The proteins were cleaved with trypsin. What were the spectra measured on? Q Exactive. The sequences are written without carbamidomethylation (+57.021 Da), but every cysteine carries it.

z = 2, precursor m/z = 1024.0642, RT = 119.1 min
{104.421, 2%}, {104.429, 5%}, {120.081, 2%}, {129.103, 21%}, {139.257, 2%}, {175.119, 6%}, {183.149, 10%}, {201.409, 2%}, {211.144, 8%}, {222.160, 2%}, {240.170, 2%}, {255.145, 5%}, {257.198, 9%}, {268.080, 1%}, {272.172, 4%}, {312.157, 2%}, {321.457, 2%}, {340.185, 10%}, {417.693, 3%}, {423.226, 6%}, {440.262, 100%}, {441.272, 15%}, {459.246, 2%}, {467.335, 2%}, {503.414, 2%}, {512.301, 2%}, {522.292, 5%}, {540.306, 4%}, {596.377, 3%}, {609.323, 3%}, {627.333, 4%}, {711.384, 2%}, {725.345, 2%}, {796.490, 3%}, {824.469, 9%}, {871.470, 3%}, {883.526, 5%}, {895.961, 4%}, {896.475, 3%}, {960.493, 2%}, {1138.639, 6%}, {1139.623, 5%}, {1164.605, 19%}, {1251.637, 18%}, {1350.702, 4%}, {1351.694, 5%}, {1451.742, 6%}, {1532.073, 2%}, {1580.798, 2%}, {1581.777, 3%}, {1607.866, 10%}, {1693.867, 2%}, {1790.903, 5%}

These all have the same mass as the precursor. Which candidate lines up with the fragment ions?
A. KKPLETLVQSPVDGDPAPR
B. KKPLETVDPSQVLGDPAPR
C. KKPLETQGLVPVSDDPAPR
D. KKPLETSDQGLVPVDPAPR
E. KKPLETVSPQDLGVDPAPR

E, sequence KKPLETVSPQDLGVDPAPR. Matched b and y ion counts: 13 for A, 16 for B, 13 for C, 13 for D and 18 for E.

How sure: 0.99
Fragment matches: {"y1": 175.119, "int(PL-CO)": 183.149, "int(PL)": 211.144, "b2-NH3": 240.170, "y2-NH3": 255.145, "b2": 257.198, "y2": 272.172, "int(VDP)": 312.157, "int(PLE)": 340.185, "y4": 440.262, "b4": 467.335, "int(PLETV)": 540.306, "b5": 596.377, "int(PLETVS)": 627.333, "y7": 711.384, "b7": 796.490, "y8": 824.469, "b8": 883.526, "y17++": 895.961, "y11": 1164.605, "y12": 1251.637, "y13": 1350.702, "y14": 1451.742, "y15": 1580.798, "b15": 1607.866, "y16": 1693.867}